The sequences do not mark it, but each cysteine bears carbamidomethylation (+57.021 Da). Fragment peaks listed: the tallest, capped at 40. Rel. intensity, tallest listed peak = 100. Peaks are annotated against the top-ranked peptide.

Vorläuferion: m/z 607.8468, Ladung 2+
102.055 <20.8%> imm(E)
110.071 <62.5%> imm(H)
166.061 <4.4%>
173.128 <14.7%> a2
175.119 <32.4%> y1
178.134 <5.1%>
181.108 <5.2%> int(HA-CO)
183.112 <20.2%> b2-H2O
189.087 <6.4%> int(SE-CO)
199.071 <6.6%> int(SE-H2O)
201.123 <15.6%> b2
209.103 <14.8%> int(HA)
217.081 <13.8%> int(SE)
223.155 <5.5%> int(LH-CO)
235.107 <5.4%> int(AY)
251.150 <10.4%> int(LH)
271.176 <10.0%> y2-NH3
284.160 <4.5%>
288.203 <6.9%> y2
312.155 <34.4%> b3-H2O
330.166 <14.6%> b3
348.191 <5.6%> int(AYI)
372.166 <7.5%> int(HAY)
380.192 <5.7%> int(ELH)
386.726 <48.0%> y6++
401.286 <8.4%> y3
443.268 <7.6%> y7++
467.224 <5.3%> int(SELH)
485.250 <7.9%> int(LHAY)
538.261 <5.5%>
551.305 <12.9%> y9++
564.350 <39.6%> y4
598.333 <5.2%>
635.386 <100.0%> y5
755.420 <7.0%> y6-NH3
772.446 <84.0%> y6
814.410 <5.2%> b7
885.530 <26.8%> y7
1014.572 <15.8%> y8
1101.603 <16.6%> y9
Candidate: LSELHAYILR (99%)
PTMs: none | Theoretical neutral mass: 1213.6819 Da | Precursor error: -2.4 ppm | Explained intensity: 97% | Bond coverage: 9 of 9 | Protein: Hemoglobin subunit zeta (HBZ, P02008) | Protein positions: 84-93 | Measured neutral mass: 1213.679 Da

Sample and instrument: Organism of origin: Homo sapiens. The sample: clinical group: histologically normal; time: fetal; material: heart; extract: SDS-PAGE gel protein fractionation; method: gel fractionation, LTQ Orbitrap Velos; fraction: 26. Digestion was done with trypsin. Acquired with HCD fragmentation.